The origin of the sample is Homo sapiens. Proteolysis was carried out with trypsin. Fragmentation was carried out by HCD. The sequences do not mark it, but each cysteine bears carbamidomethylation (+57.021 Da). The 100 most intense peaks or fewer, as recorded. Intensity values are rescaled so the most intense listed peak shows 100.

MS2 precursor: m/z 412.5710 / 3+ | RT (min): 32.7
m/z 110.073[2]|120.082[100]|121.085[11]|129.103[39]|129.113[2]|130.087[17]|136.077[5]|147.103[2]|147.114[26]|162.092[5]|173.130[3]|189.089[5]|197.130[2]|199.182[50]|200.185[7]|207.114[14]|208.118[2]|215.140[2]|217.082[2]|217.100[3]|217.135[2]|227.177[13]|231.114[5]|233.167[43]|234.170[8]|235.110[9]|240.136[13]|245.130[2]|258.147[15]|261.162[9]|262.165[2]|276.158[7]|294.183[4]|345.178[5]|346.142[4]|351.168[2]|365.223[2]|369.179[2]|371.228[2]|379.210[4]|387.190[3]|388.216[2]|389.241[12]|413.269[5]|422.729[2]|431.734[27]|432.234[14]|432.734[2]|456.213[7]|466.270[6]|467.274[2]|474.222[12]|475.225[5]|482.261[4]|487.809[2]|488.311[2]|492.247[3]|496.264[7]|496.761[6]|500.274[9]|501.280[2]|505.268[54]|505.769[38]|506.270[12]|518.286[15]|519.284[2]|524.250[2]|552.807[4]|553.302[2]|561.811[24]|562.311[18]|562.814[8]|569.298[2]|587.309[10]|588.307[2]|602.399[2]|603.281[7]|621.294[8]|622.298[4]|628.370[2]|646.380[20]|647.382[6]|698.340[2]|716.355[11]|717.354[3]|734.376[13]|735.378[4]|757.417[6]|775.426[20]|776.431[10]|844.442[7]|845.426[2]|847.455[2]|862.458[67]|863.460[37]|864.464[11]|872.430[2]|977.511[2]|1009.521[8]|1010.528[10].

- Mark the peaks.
  y1 at 147.114; y2 at 276.158; y3 at 389.241; y4 at 518.286; y5 at 646.380; y6 at 775.426; y6^2+ at 388.216; y7 at 862.458; y7^2+ at 431.734; y8 at 1009.521; y8^2+ at 505.268; y9^2+ at 561.811; b2 at 227.177; b7 at 847.455; y1-18 at 129.103; y1-17 at 130.087; y2-18 at 258.147; y4-18 at 500.274; y5-18 at 628.370; y6-18 at 757.417; y6-18^2+ at 379.210; y7-18 at 844.442; y7-17 at 845.426; y7-18^2+ at 422.729; y8-18^2+ at 496.264; y9-18^2+ at 552.807; y9-17^2+ at 553.302; a2 at 199.182; int(SE-28) at 189.089; int(FS-28) at 207.114; int(SE) at 217.082; int(FS-18) at 217.100; int(LF-28) at 233.167; int(FS) at 235.110; int(LF) at 261.162; int(SEK) at 345.178; int(EKE-18) at 369.179; int(EKE) at 387.190; int(SEKE) at 474.222; int(FSEK) at 492.247; imm. F at 120.082; imm. F isotope at 121.085; a2 isotope at 200.185; int(FS-28) isotope at 208.118; int(LF-28) isotope at 234.170; int(LF) isotope at 262.165; y7^2+ isotope at 432.234; y7^2+ 2nd isotope at 432.734; int(SEKE) isotope at 475.225; y8-18^2+ isotope at 496.761; y4-18 isotope at 501.280; y8^2+ isotope at 505.769; y8^2+ 2nd isotope at 506.270; y4 isotope at 519.284; y9^2+ isotope at 562.311; y9^2+ 2nd isotope at 562.814; y5 isotope at 647.382; y6 isotope at 776.431; y7 isotope at 863.460; y7 2nd isotope at 864.464; y8 isotope at 1010.528

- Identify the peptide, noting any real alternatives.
  ILFSEKEIQ(deam)K
Confidence in the match: 0.99